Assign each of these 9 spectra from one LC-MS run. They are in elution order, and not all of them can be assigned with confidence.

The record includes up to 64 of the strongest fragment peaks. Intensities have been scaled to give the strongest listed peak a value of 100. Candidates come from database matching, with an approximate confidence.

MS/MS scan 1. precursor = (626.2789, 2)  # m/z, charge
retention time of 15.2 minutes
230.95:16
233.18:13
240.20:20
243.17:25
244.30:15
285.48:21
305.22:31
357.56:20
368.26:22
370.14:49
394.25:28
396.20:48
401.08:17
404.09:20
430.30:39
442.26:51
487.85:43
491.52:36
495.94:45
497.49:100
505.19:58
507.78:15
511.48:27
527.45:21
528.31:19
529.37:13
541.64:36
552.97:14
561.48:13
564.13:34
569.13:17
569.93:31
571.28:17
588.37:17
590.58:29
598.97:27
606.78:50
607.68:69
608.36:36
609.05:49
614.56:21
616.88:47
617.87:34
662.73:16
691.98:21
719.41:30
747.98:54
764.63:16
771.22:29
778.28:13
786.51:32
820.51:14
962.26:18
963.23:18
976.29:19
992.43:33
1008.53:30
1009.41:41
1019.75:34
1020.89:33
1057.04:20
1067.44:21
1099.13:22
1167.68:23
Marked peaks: 243.17 (b2) | 505.19 (y8^2) | 976.29 (b8) | 1009.41 (y8)
Suggested sequence: NQAC[+71.0371]C[+71.0371]VQSEK
Certainty: 90%
Organism: Homo sapiens

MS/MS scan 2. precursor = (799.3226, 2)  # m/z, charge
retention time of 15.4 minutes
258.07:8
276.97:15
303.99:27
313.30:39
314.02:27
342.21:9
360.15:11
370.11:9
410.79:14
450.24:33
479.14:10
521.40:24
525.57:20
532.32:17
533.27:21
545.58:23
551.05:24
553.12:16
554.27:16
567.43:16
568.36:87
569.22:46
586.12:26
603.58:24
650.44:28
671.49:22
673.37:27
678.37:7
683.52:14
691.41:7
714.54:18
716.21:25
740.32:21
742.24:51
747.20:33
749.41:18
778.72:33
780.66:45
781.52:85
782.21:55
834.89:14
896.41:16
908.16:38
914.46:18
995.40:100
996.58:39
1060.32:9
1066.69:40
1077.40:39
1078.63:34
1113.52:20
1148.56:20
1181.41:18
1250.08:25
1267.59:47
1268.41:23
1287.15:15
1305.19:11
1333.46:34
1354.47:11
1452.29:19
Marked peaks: 450.24 (y3) | 521.40 (y4) | 532.32 (b5) | 650.44 (y5) | 673.37 (b7-NH3) | 742.24 (y13^2) | 995.40 (y8) | 996.58 (y8 13C) | 1060.32 (b10-NH3) | 1077.40 (b10) | 1148.56 (b11) | 1267.59 (y11) | 1268.41 (y11 13C) | 1354.47 (y12)
Suggested sequence: NESSNASEEEAC[+71.0371]EK
Certainty: 90%
Organism: Homo sapiens

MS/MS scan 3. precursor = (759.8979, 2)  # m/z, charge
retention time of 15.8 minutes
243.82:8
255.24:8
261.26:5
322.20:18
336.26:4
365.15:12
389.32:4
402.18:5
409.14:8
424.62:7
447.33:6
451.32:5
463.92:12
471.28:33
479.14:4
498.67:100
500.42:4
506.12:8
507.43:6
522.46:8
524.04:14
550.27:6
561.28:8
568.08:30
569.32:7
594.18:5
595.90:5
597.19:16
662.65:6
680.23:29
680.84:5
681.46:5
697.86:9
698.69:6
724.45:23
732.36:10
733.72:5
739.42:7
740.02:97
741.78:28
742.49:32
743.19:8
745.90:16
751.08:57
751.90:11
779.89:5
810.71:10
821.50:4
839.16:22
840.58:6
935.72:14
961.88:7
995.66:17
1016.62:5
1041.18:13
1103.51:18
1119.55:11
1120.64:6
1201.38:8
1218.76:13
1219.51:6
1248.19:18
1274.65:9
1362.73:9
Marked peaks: 255.24 (y2-NH3) | 322.20 (b3) | 409.14 (b4) | 498.67 (y9^2) | 506.12 (b5-H2O) | 524.04 (b5) | 680.23 (b6) | 724.45 (y13^2 or y7-H2O) | 742.49 (y7) | 751.08 (parent-H2O^2) | 821.50 (y8-H2O) | 995.66 (y9) | 1119.55 (b11) | 1120.64 (b11 13C)
Suggested sequence: ALHSDRPPSASQPR
Certainty: 99%
Theoretical neutral mass: 1517.7699 Da
Intensity explained: 37%
Organism: Homo sapiens
Order not shown by the fragments: A1-H3, P8-S11, Q12-R14

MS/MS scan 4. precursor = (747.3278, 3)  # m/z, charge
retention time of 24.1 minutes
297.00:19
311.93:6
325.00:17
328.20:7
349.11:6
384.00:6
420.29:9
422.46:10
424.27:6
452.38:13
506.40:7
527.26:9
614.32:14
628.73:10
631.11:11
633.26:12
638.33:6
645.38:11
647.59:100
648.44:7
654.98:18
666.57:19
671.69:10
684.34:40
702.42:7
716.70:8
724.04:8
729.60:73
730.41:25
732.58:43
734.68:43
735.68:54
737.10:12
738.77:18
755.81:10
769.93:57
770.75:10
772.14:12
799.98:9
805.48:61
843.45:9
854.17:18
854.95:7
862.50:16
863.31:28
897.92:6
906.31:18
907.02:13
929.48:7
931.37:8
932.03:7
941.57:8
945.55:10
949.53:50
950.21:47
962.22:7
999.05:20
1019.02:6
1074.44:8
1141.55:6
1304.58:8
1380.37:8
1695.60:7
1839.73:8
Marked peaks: 325.00 (b3-H2O) | 422.46 (y8^2) | 614.32 (b6-NH3) | 631.11 (b6) | 633.26 (y18^3) | 638.33 (y12-H2O^2) | 645.38 (y6) | 647.59 (y12^2) | 666.57 (y19^3) | 684.34 (b7-H2O) | 702.42 (b7) | 734.68 (y13^2) | 738.77 (b14-H2O^2) | 769.93 (y14^2) | 805.48 (y15^2) | 843.45 (y8) | 862.50 (y16^2) | 906.31 (y17^2) | 929.48 (b9-H2O) | 949.53 (y18^2) | 999.05 (y19^2) | 1019.02 (b19^2) | 1141.55 (b11-H2O)
Suggested sequence: ENVSSNAAC[+71.0371]PDHTPTPNDDGK
Certainty: 90%
Organism: Homo sapiens

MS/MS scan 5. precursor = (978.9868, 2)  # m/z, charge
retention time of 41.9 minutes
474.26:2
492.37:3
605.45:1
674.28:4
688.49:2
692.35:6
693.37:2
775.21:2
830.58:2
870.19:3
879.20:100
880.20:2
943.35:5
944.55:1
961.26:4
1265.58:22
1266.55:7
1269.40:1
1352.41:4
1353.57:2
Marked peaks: 674.28 (b5-H2O) | 688.49 (y6) | 879.20 (a7) | 1265.58 (y11) | 1266.55 (y11 13C) | 1269.40 (b10)
Suggested sequence: C[+71.0371]DVC[+71.0371]EKSFKSISNLNK
Certainty: 60%

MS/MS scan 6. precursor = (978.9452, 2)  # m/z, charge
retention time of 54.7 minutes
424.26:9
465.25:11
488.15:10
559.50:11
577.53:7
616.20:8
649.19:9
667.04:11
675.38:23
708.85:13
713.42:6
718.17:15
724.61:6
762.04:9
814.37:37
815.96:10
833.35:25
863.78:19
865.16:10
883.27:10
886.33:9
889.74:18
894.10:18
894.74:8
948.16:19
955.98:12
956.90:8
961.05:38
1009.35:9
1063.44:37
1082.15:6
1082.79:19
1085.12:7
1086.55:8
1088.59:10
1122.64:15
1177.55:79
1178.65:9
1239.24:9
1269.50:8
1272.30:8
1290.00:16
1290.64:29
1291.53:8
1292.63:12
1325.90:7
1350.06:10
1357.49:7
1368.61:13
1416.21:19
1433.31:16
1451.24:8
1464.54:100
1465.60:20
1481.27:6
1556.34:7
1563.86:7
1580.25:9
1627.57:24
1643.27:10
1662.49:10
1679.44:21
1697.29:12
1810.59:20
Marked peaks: 465.25 (a4) | 488.15 (y4) | 649.19 (b5-H2O) | 667.04 (b5) | 718.17 (y6) | 814.37 (y13^2) | 833.35 (y7) | 863.78 (y14^2) | 894.10 (b7) | 948.16 (y8) | 1009.35 (b8) | 1063.44 (y9) | 1177.55 (y10) | 1178.65 (y10 13C) | 1239.24 (b10) | 1290.64 (y11) | 1291.53 (y11 13C) | 1368.61 (b11) | 1451.24 (b12-H2O) | 1464.54 (y12) | 1465.60 (y12 13C) | 1627.57 (y13) | 1679.44 (b14-H2O) | 1810.59 (b15)
Suggested sequence: ETVYC[+71.0371]LNDDDETEVLK
Certainty: 90%
Organism: Homo sapiens

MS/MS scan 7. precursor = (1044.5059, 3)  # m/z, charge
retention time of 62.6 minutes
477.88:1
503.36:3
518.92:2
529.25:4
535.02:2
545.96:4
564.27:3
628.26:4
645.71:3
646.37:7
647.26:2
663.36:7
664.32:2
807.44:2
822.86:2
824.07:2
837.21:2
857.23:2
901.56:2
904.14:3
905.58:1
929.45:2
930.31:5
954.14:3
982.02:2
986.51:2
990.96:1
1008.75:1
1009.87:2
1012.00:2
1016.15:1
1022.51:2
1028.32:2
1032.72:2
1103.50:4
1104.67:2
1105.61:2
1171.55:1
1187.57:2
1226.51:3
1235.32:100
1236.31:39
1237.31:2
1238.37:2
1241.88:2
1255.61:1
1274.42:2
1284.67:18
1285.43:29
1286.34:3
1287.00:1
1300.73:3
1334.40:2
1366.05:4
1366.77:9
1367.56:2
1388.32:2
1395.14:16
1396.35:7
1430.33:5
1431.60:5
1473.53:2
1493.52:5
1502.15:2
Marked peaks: 564.27 (b6) | 646.37 (b7-NH3) | 647.26 (b7-NH3 13C) | 663.36 (b7) | 664.32 (b7 13C) | 807.44 (y7) | 1103.50 (y11) | 1104.67 (y11 13C) | 1105.61 (b22-H2O^2) | 1235.32 (y23^2) | 1274.42 (b12) | 1284.67 (y24^2) | 1395.14 (y26^2) | 1430.33 (y27^2)
Suggested sequence: SGQAGYVPC[+71.0371]NILGEARPEDAGAPFEQAGQK
Certainty: 90%
Organism: Homo sapiens

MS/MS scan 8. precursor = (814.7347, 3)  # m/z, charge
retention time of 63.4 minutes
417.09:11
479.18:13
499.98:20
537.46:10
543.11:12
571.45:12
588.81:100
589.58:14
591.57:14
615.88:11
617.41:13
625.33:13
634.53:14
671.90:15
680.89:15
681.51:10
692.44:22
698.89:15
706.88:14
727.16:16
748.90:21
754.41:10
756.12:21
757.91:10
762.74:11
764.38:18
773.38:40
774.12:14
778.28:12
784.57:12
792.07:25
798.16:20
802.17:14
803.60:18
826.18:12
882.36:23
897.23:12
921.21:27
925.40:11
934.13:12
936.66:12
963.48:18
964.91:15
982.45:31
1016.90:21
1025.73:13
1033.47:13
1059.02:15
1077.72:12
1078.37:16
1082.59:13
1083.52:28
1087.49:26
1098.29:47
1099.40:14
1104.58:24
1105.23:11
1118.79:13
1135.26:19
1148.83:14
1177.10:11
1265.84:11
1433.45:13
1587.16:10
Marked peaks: 479.18 (y4) | 499.98 (b5) | 588.81 (y11^2) | 680.89 (y13^2) | 727.16 (b8) | 773.38 (y15^2) | 826.18 (b9) | 882.36 (b19^2) | 897.23 (b10) | 936.66 (y19^2) | 982.45 (y9 or b21^2) | 1082.59 (b12) | 1105.23 (b23^2)
Suggested sequence: [+42.0106]-AASEVAGVVANAPSPPESSSLC[+71.0371]ASK
Certainty: 90%
Organism: Homo sapiens

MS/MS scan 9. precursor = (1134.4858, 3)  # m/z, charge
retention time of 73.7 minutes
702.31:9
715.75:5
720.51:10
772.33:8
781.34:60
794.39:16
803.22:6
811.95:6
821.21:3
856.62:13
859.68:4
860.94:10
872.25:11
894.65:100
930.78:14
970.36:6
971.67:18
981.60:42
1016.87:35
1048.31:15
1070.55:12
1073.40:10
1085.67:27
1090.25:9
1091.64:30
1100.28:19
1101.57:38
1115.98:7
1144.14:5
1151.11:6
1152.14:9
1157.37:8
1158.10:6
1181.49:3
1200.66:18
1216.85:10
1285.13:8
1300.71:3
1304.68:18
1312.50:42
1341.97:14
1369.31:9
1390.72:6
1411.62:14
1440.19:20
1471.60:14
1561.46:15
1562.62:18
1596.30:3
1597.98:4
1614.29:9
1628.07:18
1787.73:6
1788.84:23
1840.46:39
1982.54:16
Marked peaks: 772.33 (y14-H2O^2) | 781.34 (y14^2) | 856.62 (b14^2) | 872.25 (y7) | 894.65 (y16^2) | 981.60 (y17^2) | 1016.87 (y18^2) | 1100.28 (b8) | 1151.11 (y21^2) | 1157.37 (b20-H2O^2) | 1216.85 (y22^2) | 1369.31 (b11) | 1411.62 (y25^2) | 1440.19 (b12) | 1561.46 (y14) | 1614.29 (y28^2 or b13) | 1787.73 (y16) | 1840.46 (b15)
Suggested sequence: C[+71.0371]EYLM[+15.9949]ELMTPAAC[+71.0371]PEPPPEAPTEDDHDEL
Certainty: 60%
Alternatives: C[+71.0371]EYLMELM[+15.9949]TPAAC[+71.0371]PEPPPEAPTEDDHDEL, 30%
Organism: Homo sapiens

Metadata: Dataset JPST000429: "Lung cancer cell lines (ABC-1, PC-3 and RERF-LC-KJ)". Sampled organism(s): Homo sapiens. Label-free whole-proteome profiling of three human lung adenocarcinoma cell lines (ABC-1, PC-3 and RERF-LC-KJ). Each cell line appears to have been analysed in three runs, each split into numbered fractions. Experimental condition: strain: ABC-1; material: cells; health: lung adenocarcinoma. The protein sample was treated with trypsin for digestion. MS instrument: LTQ Orbitrap | fragmentation: CID. Fragment masses are of low resolution, good to about 0.5 m/z.